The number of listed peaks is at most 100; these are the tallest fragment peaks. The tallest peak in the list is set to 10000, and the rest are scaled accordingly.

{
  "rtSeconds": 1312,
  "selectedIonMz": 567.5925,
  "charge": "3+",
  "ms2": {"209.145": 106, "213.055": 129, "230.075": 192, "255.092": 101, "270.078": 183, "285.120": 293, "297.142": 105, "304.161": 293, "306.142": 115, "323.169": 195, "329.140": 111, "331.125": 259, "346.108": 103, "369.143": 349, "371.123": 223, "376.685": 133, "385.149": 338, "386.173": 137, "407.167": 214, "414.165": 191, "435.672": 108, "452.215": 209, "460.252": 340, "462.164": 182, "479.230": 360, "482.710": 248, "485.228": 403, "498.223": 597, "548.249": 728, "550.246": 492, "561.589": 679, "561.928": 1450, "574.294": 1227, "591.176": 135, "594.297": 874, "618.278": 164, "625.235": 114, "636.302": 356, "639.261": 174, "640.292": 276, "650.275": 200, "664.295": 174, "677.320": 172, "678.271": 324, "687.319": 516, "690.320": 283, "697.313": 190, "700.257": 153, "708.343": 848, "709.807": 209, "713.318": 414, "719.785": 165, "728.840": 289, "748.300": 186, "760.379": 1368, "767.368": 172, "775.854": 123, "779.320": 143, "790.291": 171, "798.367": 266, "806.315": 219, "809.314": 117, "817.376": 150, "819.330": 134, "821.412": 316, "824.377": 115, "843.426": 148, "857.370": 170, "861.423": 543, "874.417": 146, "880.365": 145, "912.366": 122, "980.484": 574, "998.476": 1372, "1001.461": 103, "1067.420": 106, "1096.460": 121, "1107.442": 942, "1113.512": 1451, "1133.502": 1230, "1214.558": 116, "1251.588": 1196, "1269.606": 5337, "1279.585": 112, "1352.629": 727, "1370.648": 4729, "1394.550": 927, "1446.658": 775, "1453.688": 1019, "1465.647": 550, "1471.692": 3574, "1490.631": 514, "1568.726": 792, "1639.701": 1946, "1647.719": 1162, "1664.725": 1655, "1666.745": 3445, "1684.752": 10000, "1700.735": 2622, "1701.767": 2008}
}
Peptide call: DNTTGVDHTWNGVER - 0.99
Modifications: none
Chemical formula: C70H105N23O27
Error: +0.4 ppm
Intensity explained: 38%
Bond coverage: 10 of 14
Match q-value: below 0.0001
Fragment ions: 230.075 [b2], 304.161 [y2], 331.125 [b3], 414.165 [b4-H2O], 460.252 [y4], 548.249 [y9-H2O++], 561.589 [prec-H2O+++], 574.294 [y5], 677.320 [y12-NH3++], 760.379 [y6], 861.423 [y7], 980.484 [y8-H2O], 998.476 [y8], 1113.512 [y9], 1251.588 [y11-H2O], 1269.606 [y11], 1352.629 [y12-H2O], 1370.648 [y12], 1453.688 [y13-H2O], 1471.692 [y13], 1568.726 [y14-NH3]

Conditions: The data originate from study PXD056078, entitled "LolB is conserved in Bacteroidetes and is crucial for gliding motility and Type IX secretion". Sample source (organism): Flavobacterium johnsoniae. Digest: trypsin. Instrument = timsTOF Pro.